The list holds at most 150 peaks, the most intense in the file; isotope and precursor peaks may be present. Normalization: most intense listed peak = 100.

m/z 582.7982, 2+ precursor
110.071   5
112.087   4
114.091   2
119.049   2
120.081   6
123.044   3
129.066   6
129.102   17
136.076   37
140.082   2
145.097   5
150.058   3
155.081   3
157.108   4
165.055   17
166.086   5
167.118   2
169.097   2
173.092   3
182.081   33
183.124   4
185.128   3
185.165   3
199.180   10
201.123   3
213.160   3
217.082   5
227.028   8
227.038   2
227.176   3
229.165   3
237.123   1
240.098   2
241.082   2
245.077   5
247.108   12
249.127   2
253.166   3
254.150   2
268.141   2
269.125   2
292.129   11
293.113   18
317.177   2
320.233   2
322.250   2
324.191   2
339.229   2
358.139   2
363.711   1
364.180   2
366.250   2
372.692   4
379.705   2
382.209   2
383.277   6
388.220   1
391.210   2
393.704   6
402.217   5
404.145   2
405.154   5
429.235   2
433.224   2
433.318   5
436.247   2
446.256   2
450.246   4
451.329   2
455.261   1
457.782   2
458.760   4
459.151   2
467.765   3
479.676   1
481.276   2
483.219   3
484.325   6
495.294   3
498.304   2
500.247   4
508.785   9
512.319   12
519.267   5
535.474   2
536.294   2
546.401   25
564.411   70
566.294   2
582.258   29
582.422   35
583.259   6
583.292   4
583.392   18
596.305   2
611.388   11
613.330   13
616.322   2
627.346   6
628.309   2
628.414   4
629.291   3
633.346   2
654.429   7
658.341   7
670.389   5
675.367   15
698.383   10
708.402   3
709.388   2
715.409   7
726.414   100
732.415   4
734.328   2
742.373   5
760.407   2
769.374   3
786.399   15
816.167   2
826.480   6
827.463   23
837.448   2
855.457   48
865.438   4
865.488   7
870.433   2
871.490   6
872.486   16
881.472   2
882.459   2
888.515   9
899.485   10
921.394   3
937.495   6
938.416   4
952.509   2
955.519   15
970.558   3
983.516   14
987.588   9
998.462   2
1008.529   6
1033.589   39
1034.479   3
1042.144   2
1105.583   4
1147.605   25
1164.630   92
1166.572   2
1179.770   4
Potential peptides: {"ILREVDEQY": "99%"}
PTMs: none
Molecular formula: C51H81N13O18
Mass error: -0.3 ppm
Bonds covered: 7 of 8
Protein: Cerebellar degeneration-related protein 2-like (CDR2L, Q86X02)
Location: 352-360
Protein's organism: Homo sapiens
Measured neutral mass: 1163.582 Da
Residues the ladder does not order: none
Annotated peaks: 726.414 [b6], 855.457 [b7], 136.076 [immonium Y], 182.081 [y1], 827.463 [a7], 293.113 [y2-NH3], 583.392 [a5], 955.519 [a8], 983.516 [b8], 512.319 [b4], 292.129 [y2-H2O], 611.388 [b5], 199.180 [a2], 383.277 [b3], 484.325 [a4], 938.416 [y7], 500.247 [internal-REVD], 112.087 [immonium R-NH3], 227.176 [b2], 708.402 [b6-H2O], 495.294 [b4-NH3], 1034.479 [y8-NH3], 921.394 [y7-NH3], 366.250 [b3-NH3], 837.448 [b7-H2O], 709.388 [b6-NH3], 363.711 [b6++]
Looks chimeric with: RVIEEAKTAF, charge 2, m/z 582.32; its peaks: 166.086 [y1], 237.123 [y2], 498.304 [b4], 627.346 [b5], 698.383 [b6], 826.480 [b7]

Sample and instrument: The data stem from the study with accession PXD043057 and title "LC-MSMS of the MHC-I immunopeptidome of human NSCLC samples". Source organism: Homo sapiens. Sample conditions: material: lung tumor tissue; clinical group: non-small cell lung carcinoma; extract: MHC class I immunoprecipitation (W6/32), eluted peptides. Protease treatment was omitted before the peptides were measured. Instrument | orbitrap.